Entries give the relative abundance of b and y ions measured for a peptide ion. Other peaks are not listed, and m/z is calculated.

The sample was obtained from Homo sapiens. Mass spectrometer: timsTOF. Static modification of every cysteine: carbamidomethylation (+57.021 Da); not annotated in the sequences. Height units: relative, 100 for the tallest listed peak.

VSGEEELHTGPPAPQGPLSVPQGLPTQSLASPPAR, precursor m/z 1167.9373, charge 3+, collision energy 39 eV
440.26	60	y4
502.21	19	b5
527.29	37	y5
598.33	45	y6
711.41	63	y7
744.34	14	b7
760.41	42	y15++
798.45	48	y8
809.95	47	y16++
898.94	37	b18++
982.45	35	b9
991.99	100	b20++
1039.47	24	b10
1051.07	50	y21++
1099.60	41	y22++
1104.55	33	b22++
1124.61	24	y11
1135.12	34	y23++
1189.60	42	b24++
1232.17	96	y25++
1260.68	40	y26++
1294.71	20	y13
1304.61	11	b13
1452.74	35	b29++
1519.82	18	y15
1531.78	24	b31++

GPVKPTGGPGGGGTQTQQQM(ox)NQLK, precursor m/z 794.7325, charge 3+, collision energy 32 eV
260.20	87	y2
382.24	73	b4
388.26	67	y3
389.20	67	y6++
453.23	87	y7++
502.30	62	y4
510.27	71	b13++
517.26	91	y8++
567.78	59	y9++
624.82	80	b15++
637.37	31	b7
649.33	57	y5
675.34	57	b16++
682.34	77	y11++
694.39	52	b8
739.37	100	b17++
767.87	91	y14++
777.39	47	y6
803.40	84	b18++
848.46	55	b10
867.43	83	b19++
873.42	95	y17++
905.45	54	y7
905.48	50	b11
940.95	39	b20++
997.97	54	b21++
1000.98	99	y20++
1019.53	38	b13
1033.51	57	y8
1062.00	60	b22++
1065.02	62	y21++
1118.54	43	b23++
1134.56	66	y9
1248.63	29	b15
1262.62	52	y10
1349.68	42	b16
1477.74	33	b17

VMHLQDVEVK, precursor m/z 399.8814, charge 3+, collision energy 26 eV
246.18	78	y2
305.16	91	b5++
368.18	68	b3
375.22	78	y3
474.29	35	y4
484.26	53	y8++
549.78	74	y9++
589.32	100	y5
609.32	54	b5
717.38	29	y6
724.34	52	b6
823.41	43	b7
830.46	75	y7
952.46	56	b8

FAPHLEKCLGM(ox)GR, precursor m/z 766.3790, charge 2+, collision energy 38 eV
219.11	92	b2
316.17	82	b3
453.22	78	b4
549.28	79	y5
709.31	57	y6
1079.53	100	y9
1216.59	60	y10